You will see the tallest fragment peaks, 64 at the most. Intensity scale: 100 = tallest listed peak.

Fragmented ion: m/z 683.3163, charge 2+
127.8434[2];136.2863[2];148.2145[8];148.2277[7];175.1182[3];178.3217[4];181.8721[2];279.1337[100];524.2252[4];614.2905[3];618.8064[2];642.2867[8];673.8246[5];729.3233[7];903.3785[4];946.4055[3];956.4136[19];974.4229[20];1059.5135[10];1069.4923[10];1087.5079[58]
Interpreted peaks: {"279.1337": "y_2", "1087.5079": "b_12", "974.4229": "b_11", "956.4136": "b_11-H2O", "1059.5135": "a_12", "1069.4923": "b_12-H2O", "642.2867": "b_7", "729.3233": "b_8", "903.3785": "b_10", "614.2905": "a_7"}
Best candidate: SSATSAHSSSALPY
Assignment confidence: good, 90%
Chemical formula: C57H88N16O23; Calculated monoisotopic mass: 1364.6208 Da; Precursor error: -2.0 ppm; Intensity explained: 85%; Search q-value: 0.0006; Stretches of unproven order: S1-H7, P13-Y14

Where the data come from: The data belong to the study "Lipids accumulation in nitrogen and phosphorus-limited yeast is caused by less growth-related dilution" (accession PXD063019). Species listed for the study: Yarrowia lipolytica and Rhodotorula toruloides. Experimental condition: strain: IFO0880; material: cells; method: label-free data-dependent acquisition, Orbitrap Fusion Lumos. Enzyme used for proteolysis: trypsin. Fragmentation by HCD.